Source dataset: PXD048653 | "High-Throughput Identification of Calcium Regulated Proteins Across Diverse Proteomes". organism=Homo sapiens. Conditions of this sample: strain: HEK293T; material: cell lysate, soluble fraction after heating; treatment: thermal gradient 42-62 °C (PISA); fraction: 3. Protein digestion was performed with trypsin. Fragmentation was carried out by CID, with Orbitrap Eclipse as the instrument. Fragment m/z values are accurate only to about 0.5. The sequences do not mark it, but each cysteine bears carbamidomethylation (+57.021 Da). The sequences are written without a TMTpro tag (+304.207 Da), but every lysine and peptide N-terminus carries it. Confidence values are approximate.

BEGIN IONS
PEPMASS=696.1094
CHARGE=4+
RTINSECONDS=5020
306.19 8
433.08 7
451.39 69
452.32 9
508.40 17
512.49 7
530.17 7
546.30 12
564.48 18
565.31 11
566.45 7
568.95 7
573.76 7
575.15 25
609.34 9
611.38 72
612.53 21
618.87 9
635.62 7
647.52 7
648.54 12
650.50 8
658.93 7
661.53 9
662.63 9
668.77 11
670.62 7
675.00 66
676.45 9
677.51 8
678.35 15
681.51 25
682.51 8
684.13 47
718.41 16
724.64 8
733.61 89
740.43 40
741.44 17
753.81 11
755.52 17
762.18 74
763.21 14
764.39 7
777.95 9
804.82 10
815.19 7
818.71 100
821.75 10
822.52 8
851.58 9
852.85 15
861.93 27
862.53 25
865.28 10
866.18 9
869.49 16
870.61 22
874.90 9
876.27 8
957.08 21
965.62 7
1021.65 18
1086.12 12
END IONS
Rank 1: EAHLPPGAM(+15.99)AAVGLSW(+3.99)EECK
Posterior probability: 70%
Not ruled out: EAHLPP(+15.99)GAMAAVGLSW(+3.99)EECK [20%]
The peaks do not settle the modification site.
Organism: Homo sapiens
What each peak is for the first candidate:
451.39	y1
611.38	y2
306.19	y2^2
740.43	y3
869.49	y4
573.76	y6^2
658.93	y8^2
965.62	y15^2
755.52	b4
648.54	b10^2
684.13	b11^2
733.61	b12^2
762.18	b13^2
818.71	b14^2
861.93	b15^2
1021.65	b17^2
1086.12	b18^2
675.00	b11-H2O^2
452.32	y1+i
612.53	y2+i
741.44	y3+i